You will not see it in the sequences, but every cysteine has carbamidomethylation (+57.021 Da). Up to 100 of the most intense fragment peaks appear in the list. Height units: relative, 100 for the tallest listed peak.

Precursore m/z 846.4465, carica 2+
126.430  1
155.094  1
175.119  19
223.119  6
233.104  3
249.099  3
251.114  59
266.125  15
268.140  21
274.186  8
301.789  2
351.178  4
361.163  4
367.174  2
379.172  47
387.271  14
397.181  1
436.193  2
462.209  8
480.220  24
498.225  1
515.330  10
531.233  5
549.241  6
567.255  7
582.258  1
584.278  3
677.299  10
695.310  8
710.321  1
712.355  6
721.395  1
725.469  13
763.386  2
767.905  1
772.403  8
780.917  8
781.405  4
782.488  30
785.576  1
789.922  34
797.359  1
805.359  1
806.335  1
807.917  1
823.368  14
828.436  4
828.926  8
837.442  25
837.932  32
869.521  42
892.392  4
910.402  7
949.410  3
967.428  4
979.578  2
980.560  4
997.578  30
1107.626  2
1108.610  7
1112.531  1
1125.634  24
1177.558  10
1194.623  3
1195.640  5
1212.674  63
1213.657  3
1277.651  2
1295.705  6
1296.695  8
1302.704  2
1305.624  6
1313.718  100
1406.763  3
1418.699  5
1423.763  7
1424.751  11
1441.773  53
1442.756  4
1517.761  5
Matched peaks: y12 1313.718 | y11 1212.674 | b2 251.114 | y13 1441.773 | b3 379.172 | y8 869.521 | y14^2 789.922 | precursor-NH3^2 837.932 | y9 997.578 | y7 782.488 | precursor-H2O^2 837.442 | b4 480.220 | y10 1125.634 | y1 175.119 | internal-HQ 266.125 | b7 823.368 | y3 387.271 | y6 725.469 | y13-NH3 1424.751 | b11 1177.558 | b6-H2O 677.299 | y4 515.330 | b6 695.310 | b4-H2O 462.209 | y14-H2O^2 780.917 | y2 274.186 | y12-NH3 1296.695 | y13-H2O 1423.763 | y10-NH3 1108.610 | b5 567.255 | b8 910.402 | a2 223.119 | b12 1305.624 | y12-H2O 1295.705 | b5-H2O 549.241 | y11-NH3 1195.640 | b14 1517.761 | b13 1418.699 | y14-NH3^2 781.405 | b8-H2O 892.392 | y9-NH3 980.560 | a3 351.178 | b3-H2O 361.163 | b9 967.428 | b2-H2O 233.104 | b9-H2O 949.410 | internal-HQT 367.174 | y10-H2O 1107.626 | y13^2 721.395 | b7-H2O 805.359 | b7-NH3 806.335
Candidates:
1. (+42.01)-AHQTSQQSGPLQLVR [firm, 99%]
Modified residues: acetylation on the N-terminus
Mass error: +2.0 ppm
Intensity explained: 90%
Backbone bonds with an ion: 13 of 14
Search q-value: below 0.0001
Protein match: Uncharacterized protein (SMACR_03361, A0A8S8ZXA9)
Residues: 2-16
Protein's organism: Sordaria macrospora
Neutral mass: 1690.878 Da
Order taken from the database: P10-L11

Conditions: The specimen is from Sordaria macrospora. Experimental condition: strain: R19027 (wild type); genotype: wild type; genome: PRJNA391581; material: mycelium; time: 7 days; medium: BMM liquid medium; method: trypsin digestion, pH 8. The proteins were cleaved with trypsin.